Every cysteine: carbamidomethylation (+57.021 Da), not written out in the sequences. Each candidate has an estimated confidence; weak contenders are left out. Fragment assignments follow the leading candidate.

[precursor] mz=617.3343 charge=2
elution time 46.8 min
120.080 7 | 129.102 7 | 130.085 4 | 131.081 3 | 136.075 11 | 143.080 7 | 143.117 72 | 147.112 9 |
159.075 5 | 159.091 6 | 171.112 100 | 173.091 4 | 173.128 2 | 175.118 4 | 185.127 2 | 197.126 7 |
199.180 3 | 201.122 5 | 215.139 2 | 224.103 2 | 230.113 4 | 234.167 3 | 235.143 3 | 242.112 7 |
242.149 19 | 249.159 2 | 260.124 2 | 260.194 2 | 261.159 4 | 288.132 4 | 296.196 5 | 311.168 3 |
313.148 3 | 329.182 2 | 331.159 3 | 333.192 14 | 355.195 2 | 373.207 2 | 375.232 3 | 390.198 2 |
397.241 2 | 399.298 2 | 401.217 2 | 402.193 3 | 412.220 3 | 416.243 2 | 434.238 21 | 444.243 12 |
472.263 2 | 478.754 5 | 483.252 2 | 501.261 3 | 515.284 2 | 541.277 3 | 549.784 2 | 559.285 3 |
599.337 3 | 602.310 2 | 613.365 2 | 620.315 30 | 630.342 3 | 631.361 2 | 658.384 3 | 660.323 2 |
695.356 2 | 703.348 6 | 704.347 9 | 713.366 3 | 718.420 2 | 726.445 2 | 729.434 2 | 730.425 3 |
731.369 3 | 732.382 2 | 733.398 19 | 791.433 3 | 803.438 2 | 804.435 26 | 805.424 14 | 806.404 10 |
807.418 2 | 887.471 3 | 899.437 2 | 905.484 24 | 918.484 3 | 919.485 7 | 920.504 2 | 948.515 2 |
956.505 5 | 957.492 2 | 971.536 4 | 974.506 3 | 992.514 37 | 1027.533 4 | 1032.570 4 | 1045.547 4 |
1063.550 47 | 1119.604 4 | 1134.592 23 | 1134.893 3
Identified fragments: 171.112 b_2+; 143.117 a_2+; 1063.550 y_9+; 992.514 y_8+; 620.315 y_4+; 804.435 y_6+; 905.484 y_7+; 1134.592 y_10+; 434.238 y_3+; 733.398 y_5+; 242.149 b_3+; 333.192 y_2+; 444.243 y_7-H2O++; 147.112 y_1+; 129.102 y_1-H2O+; 143.080 internal-AA; 242.112 internal-AST-H2O; 159.091 imm(W); 159.075 internal-AS; 1045.547 y_9-H2O+; 130.085 y_1-NH3+; 173.091 internal-TA; 288.132 internal-WT; 230.113 internal-AAS; 331.159 internal-AAST; 559.285 y_10-NH3++; 412.220 b_5-H2O+; 501.261 b_6+; 311.168 b_4-H2O+; 131.081 internal-AS-CO; 974.506 y_8-H2O+; 887.471 y_7-H2O+; 373.207 internal-STAI; 483.252 b_6-H2O+; 329.182 b_4+; 602.310 y_4-H2O+; 185.127 internal-AI; 401.217 internal-IWT; 260.124 internal-AST
Assignment: VAASTAIWTWK
Reliability: near certain, 99%
Mods: none
Formula: C59H88N14O15
Error: -1.1 ppm
Intensity explained: 72%
Bond coverage: 10 of 10
From protein: Nuclear pore complex protein 15 (npp-15, P34343)
Position in protein: 590-600
Precursor neutral mass: 1232.654 Da
Order taken from the database: none

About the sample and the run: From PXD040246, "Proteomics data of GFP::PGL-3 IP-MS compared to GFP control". organism=Caenorhabditis elegans. Recorded for this sample: material: embryos; treatment: heat stress (26 °C); extract: GFP-Trap immunoprecipitation. The enzyme used for digestion was trypsin. The instrument was Orbitrap Exploris 480, and the fragmentation method was HCD.